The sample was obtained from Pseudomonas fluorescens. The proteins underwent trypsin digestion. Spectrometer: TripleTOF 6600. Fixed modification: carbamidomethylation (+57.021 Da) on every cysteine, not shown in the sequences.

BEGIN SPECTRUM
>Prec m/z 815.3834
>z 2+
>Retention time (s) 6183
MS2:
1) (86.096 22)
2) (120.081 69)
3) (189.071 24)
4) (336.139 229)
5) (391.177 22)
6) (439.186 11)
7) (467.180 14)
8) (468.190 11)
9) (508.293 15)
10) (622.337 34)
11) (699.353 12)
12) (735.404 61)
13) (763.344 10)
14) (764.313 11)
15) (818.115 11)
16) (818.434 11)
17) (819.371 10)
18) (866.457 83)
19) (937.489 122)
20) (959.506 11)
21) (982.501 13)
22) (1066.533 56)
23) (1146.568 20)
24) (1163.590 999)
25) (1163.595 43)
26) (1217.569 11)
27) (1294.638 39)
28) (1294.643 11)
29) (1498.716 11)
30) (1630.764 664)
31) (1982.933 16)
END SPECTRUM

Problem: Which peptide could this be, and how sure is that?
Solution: MGFMPEAMLNYLGR
Assignment confidence: 0.99

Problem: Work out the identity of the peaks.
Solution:
| m/z | ion |
|---|---|
| 1163.590 | y10 |
| 336.139 | b3 |
| 937.489 | y8 |
| 866.457 | y7 |
| 120.081 | F immonium |
| 735.404 | y6 |
| 1066.533 | y9 |
| 1294.638 | y11 |
| 622.337 | y5 |
| 189.071 | b2 |
| 86.096 | L/I immonium |
| 1146.568 | y10-17 |
| 508.293 | y4 |
| 467.180 | b4 |
| 439.186 | a4 |
| 764.313 | b7 |
| 1498.716 | y13 |

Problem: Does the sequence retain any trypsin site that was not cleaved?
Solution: No missed sites.

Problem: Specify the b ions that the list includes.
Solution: b2, b3, b4 and b7.

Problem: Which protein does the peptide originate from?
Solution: Glutamate--tRNA ligase (gltX, Q3KF35), residues 267 to 280.

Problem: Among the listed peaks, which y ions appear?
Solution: y4, y5, y6, y7, y8, y9, y10, y11 and y13.